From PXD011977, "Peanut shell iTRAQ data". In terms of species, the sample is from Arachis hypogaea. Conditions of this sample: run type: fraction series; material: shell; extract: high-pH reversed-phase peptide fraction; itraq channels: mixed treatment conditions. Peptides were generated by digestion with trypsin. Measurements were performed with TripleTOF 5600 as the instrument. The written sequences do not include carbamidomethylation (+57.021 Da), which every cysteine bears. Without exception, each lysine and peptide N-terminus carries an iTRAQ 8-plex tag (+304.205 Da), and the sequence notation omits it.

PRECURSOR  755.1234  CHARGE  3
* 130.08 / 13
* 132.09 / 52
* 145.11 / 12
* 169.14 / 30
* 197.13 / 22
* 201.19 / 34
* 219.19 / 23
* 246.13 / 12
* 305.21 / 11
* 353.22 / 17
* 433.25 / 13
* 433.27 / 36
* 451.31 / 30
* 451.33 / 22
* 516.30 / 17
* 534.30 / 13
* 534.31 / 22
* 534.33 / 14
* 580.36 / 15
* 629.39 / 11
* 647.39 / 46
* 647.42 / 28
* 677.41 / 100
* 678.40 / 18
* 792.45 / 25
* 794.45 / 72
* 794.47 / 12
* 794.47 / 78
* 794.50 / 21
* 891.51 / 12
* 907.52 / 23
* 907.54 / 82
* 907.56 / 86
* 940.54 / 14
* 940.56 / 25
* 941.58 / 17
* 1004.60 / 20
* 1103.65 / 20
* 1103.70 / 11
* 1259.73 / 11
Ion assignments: 451.31: y1, 580.36: y2, 677.41: y3, 792.45: y4, 891.51: y5, 1259.73: y9, 433.27: b1, 534.31: b2, 647.39: b3, 794.47: b4, 907.56: b5, 1004.60: b6, 907.54: y14-NH3(2+), 516.30: b2-H2O, 629.39: b3-H2O, 197.13: int. PV, 353.22: int. PVVG, 305.21: intact tag
Potential peptides: {"QTIFLPVVGLVDPEK": 0.99}
Elemental formula: C92[13C]14H175N23[15N]2O28
Calculated mass: 2262.3449 Da
Error: +1.5 ppm
Share of listed intensity explained: 56%
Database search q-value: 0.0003
Observed mass: 2262.348 Da
Order not shown by the fragments: V7-L10